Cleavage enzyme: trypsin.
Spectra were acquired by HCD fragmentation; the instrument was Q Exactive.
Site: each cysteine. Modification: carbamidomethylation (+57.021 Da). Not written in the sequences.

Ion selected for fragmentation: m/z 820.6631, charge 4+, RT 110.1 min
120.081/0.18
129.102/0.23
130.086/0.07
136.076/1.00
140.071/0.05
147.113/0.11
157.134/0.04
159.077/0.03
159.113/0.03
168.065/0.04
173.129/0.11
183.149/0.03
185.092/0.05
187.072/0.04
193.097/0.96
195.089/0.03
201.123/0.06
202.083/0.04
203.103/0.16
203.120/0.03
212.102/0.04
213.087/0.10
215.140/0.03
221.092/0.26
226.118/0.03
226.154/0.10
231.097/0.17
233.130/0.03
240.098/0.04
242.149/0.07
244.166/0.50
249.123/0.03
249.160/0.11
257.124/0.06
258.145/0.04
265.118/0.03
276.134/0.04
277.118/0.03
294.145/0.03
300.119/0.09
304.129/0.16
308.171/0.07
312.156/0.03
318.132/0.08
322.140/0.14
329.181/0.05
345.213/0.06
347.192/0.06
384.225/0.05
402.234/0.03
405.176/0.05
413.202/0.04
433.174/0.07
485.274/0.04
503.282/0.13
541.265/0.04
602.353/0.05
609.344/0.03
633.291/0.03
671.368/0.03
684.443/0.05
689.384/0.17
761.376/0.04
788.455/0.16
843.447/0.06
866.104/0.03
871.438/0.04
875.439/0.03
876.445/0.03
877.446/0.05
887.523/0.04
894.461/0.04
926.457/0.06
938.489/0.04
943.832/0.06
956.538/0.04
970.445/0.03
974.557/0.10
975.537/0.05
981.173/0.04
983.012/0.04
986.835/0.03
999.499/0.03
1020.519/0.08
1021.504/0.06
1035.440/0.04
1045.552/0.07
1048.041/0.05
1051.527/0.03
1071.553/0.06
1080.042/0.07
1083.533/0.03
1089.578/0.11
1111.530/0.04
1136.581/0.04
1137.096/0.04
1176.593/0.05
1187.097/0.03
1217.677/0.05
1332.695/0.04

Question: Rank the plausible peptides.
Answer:
1. GYTESLQQTIGHIVM[Oxidation]ICDKDSVVSVTGTPK, probability 0.99

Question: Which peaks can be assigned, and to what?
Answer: 147.113 is y1 | 244.166 is y2 | 345.213 is y3 | 402.234 is y4 | 503.282 is y5 | 602.353 is y6 | 689.384 is y7 | 788.455 is y8 | 887.523 is y9 | 974.557 is y10 | 1089.578 is y11 | 1217.677 is y12 | 609.344 is y12 2+ | 1332.695 is y13 | 926.457 is y17 2+ | 983.012 is y18 2+ | 1051.527 is y19 2+ | 1080.042 is y20 2+ | 1136.581 is y21 2+ | 1187.097 is y22 2+ | 943.832 is y26 3+ | 986.835 is y27 3+ | 1020.519 is y28 3+ | 221.092 is b2 | 322.140 is b3 | 894.461 is b16 2+ | 129.102 is y1-H2O | 130.086 is y1-NH3 | 226.154 is y2-H2O | 384.225 is y4-H2O | 485.274 is y5-H2O | 671.368 is y7-H2O | 956.538 is y10-H2O | 1071.553 is y11-H2O | 1048.041 is y20-CH4SO 2+ | 304.129 is b3-H2O | 433.174 is b4-H2O | 633.291 is b6-H2O | 193.097 is a2 | 294.145 is a3 | 159.077 is internal TG | 173.129 is internal SL-CO | 195.089 is internal GH | 201.123 is internal SL | 203.103 is internal TE-CO | 213.087 is internal TE-H2O | 215.140 is internal TI | 231.097 is internal TE | 242.149 is internal LQ | 257.124 is internal QQ | 258.145 is internal VTG | 265.118 is internal YT | 300.119 is internal TES-H2O | 308.171 is internal IGH | 318.132 is internal TES | 329.181 is internal SLQ | 136.076 is imm. Y

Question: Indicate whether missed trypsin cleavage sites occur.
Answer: Yes, 1: after K19.

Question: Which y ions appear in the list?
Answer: y1, y2, y3, y4, y5, y6, y7, y8, y9, y10, y11, y12, y13, y17, y18, y19, y20, y21, y22, y26, y27 and y28.

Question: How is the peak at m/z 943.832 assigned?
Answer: The ion observed at m/z 943.832 is y26 3+. It represents the last 26 residues (SLQQTIGHIVMICDKDSVVSVTGTPK), charge 3+.

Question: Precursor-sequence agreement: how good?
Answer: With a calculated m/z of 820.6613, the error comes to +2.1 ppm.